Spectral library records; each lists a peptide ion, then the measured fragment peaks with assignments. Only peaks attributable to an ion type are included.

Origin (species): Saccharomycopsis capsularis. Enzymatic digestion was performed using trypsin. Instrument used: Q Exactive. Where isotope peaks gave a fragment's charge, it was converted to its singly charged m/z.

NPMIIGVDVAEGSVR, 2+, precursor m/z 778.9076
104.053=26 = imm. M; 175.118=14 = y1; 184.108=6 = a2;
195.076=14 = b2-17; 201.087=6 = int. AE; 201.105=7 = int. PM-28;
212.102=57 = b2; 229.100=17 = int. PM; 315.148=14 = a3;
325.132=12 = b3-18; 326.116=41 = b3-17; 342.184=14 = int. PMI;
343.142=74 = b3; 418.239=19 = y4; 428.230=6 = a4;
439.199=15 = b4-17; 456.225=30 = b4; 618.317=10 = y6;
717.387=32 = y7; 832.411=25 = y8; 931.472=11 = y9;
988.500=100 = y10; 1101.585=76 = y11; 1214.669=27 = y12
Confidence in the match: 99%